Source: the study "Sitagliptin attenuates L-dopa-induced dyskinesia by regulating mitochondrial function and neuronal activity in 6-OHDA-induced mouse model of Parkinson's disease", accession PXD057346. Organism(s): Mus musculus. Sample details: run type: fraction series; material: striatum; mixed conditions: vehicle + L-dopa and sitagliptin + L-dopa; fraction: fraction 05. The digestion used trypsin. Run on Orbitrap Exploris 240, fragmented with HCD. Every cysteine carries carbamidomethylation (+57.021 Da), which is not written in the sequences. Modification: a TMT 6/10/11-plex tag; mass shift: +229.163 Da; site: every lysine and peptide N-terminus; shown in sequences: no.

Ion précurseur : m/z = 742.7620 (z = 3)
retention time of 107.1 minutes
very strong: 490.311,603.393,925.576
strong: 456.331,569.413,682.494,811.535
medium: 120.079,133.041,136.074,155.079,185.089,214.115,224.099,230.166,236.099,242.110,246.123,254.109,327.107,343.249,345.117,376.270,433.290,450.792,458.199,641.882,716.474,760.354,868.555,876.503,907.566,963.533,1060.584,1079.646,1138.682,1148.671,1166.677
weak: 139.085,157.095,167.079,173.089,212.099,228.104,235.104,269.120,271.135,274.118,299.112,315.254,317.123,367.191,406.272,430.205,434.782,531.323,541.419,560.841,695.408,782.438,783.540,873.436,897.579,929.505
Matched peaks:
376.270 → y1 +K
433.290 → y2 +G
490.311 → y3 +G
603.393 → y4 +L
716.474 → y5 +L
876.503 → y6 +C
963.533 → y7 +S
1060.584 → y8 +P
343.249 → b1 +L
456.331 → b2 +L
569.413 → b3 +L
682.494 → b4 +L
811.535 → b5 +E
868.555 → b6 +G
925.576 → b7 +G
1079.646 → b9 +PG
1166.677 → b10 +S
907.566 → b7-H2O
1148.671 → b10-H2O
315.254 → a1
541.419 → a3
783.540 → a5
897.579 → a7
1138.682 → a10
155.079 → internal GP
157.095 → internal SP-CO
167.079 → internal SP-H2O
185.089 → internal SP
212.099 → internal GGP
224.099 → internal PGS-H2O
242.110 → internal PGS
246.123 → internal CL-CO
269.120 → internal GGPG
274.118 → internal CL
327.107 → internal PSC-H2O
345.117 → internal PSC
458.199 → internal PSCL
133.041 → Imm-C(cam)
230.166 → whole tag
ID: LLLLEGGPGSPSCLLGGK - 99%
Elemental formula: C94[13C]8H174N22[15N]2O28S
Monoisotopic mass: 2225.2859 Da
Backbone bonds with an ion: 16 of 17
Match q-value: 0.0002
Measured neutral mass: 2225.264 Da